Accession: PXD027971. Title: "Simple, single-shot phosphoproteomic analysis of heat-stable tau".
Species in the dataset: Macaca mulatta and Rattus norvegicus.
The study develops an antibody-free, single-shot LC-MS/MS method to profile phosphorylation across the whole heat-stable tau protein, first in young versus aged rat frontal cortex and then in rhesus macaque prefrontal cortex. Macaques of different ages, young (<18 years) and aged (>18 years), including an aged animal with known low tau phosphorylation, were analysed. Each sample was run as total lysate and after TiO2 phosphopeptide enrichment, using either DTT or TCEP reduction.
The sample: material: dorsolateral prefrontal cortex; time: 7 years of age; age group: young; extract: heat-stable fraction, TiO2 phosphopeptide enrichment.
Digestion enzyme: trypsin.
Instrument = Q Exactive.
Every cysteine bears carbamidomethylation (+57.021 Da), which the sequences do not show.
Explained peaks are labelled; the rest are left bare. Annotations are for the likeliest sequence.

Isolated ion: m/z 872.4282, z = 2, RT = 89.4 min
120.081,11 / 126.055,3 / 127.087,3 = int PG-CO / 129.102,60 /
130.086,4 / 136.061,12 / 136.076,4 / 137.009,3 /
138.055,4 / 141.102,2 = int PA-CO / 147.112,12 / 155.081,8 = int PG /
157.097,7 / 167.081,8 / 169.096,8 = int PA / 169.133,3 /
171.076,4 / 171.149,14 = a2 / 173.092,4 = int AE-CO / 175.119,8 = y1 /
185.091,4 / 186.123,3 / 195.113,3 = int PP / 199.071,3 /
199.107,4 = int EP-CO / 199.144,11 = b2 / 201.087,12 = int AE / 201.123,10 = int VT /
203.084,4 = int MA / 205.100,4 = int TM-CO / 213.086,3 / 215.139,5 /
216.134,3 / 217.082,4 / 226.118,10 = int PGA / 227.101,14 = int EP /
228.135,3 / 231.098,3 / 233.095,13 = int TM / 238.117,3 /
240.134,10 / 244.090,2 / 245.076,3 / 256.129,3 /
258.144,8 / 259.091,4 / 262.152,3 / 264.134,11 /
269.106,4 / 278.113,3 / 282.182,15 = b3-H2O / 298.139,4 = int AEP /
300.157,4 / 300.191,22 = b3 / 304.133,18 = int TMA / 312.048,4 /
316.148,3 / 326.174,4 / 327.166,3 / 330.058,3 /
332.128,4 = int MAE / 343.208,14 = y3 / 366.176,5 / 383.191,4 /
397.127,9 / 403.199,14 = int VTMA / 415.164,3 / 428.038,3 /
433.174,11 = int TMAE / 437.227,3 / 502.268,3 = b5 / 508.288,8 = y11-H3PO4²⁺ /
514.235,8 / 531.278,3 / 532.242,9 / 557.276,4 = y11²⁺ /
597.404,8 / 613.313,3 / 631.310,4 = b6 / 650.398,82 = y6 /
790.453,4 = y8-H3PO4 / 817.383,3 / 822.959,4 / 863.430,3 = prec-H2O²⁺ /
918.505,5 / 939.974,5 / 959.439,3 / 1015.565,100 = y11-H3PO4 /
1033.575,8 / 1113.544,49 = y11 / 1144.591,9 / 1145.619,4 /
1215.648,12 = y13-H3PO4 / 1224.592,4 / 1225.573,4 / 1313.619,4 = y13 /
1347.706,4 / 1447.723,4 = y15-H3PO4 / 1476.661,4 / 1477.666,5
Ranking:
1. VVTMAEPGAAS[+79.9663]PPLPAR - 0.99
Modified residues: phosphorylation on S11; Chemical formula: C73H123N20O25PS; Monoisotopic mass: 1742.8427 Da; Precursor mass error: -0.5 ppm; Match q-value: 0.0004; Taxon: Macaca mulatta; Order not fixed by the main ion series: P7-S11, P12-L14, P15-A16